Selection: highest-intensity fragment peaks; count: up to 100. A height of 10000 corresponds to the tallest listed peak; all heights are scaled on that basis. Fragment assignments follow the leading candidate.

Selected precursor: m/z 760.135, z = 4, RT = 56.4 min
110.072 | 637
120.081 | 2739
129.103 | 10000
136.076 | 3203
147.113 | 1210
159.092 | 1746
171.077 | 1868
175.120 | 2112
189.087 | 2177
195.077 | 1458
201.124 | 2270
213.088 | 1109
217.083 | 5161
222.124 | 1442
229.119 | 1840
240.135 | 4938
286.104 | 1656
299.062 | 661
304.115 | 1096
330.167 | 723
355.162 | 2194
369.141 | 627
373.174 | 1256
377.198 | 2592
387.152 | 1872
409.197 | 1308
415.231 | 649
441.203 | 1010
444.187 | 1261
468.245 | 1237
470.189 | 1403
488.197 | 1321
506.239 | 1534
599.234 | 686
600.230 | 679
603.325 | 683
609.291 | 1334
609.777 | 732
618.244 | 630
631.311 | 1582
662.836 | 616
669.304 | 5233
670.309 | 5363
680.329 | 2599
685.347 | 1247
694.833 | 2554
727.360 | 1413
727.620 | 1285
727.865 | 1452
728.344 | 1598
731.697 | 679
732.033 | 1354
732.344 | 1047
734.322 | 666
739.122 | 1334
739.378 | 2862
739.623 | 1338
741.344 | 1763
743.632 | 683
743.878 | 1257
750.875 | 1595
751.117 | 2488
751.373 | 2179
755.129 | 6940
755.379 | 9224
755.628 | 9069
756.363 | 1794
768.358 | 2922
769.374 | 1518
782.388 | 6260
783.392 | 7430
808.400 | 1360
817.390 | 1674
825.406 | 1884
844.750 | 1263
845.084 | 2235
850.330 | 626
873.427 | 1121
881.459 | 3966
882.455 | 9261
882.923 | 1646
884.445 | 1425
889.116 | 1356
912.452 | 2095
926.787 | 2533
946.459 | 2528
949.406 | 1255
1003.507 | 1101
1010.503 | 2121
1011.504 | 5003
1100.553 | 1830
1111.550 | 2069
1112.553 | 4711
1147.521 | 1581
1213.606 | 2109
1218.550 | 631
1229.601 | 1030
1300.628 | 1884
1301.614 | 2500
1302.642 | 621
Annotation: y1 = 175.120, y3 = 377.198, y4 = 506.239, y5 = 669.304, y6 = 782.388, y7 = 881.459, y8 = 1010.503, y9 = 1111.550, F immonium = 120.081, Y immonium = 136.076
First choice: (ac)-MFIVRFLGSMAVKTDSTTEVIYEAMR
Certainty: fairly high, 90%
Modified residues: acetylation on the N-terminus | Formula: C135H217N33O40S3 | Intensity explained: 14% | Bonds covered: 8 of 25 | Organism: Homo sapiens | Observed mass: 3036.511 Da | Residues the ladder does not order: M1-T17, A24-M25

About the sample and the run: The sample material stems from Homo sapiens. The technique used to fragment the peptides was HCD.